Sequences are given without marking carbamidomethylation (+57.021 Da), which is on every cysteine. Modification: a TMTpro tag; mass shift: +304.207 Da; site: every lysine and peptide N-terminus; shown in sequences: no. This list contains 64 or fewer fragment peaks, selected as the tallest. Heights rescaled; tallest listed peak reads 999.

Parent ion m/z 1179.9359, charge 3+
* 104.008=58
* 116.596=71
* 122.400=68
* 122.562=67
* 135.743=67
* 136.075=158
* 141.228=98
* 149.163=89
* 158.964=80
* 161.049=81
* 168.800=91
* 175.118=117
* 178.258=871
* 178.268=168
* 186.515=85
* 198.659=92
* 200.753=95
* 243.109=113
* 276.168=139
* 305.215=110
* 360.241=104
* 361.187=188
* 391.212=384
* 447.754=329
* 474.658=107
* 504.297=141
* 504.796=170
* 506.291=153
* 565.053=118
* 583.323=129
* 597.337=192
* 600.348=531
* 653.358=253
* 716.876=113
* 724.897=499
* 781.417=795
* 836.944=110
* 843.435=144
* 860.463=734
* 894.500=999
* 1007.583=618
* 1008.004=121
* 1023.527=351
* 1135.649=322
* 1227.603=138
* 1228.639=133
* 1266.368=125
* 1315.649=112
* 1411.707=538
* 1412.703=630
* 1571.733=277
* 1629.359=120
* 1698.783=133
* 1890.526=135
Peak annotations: 136.075 -> imm. Y, 175.118 -> y1, 243.109 -> int QGG, 276.168 -> y2, 305.215 -> tag ion, 506.291 -> b3, 583.323 -> y5-NH3, 600.348 -> y5, 653.358 -> b4, 781.417 -> b5, 843.435 -> y7-NH3, 860.463 -> y7, 894.500 -> b6, 1007.583 -> b7, 1023.527 -> y8, 1135.649 -> b8, 1227.603 -> y10, 1411.707 -> y12, 1412.703 -> y12 isotope, 1571.733 -> y13
Peptide matches:
1. GGSFQLLQGGQALEYLCPSGFYPYPVQTR (very high)
Modifications: only the fixed ones
Explained intensity: 57%
Neutral mass: 3536.786 Da

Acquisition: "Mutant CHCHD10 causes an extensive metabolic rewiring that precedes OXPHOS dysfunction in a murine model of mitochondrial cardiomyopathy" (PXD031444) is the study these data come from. Origin (species): Mus musculus. Experimental condition: material: heart. Peptides were generated by digestion with trypsin. Spectra were recorded on Orbitrap Fusion Lumos using HCD fragmentation.